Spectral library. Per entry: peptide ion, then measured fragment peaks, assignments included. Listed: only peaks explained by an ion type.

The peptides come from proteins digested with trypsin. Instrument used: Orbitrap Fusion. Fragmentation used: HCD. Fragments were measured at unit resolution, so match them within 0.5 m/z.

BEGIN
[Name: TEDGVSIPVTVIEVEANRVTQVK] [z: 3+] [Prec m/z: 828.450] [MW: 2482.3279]
#m/z|интенсивность|отнесение
129.00|10|y1-H2O
203.10|23|a2
231.03|23|b2
346.16|10|b3
403.07|11|b4
474.23|15|a5
484.24|10|b5-H2O
571.21|9|b6-H2O
743.28|7|y13²⁺
793.43|23|y14²⁺
882.69|10|y16-H2O²⁺
891.61|100|y16²⁺
948.10|20|y17²⁺
991.68|63|y18²⁺
1041.16|9|y19²⁺
1044.58|9|y9
1069.71|18|y20²⁺
1119.70|7|b21²⁺
1127.17|24|y21²⁺
1272.57|9|y11
1385.70|7|y12
END
Assignment confidence: 0.99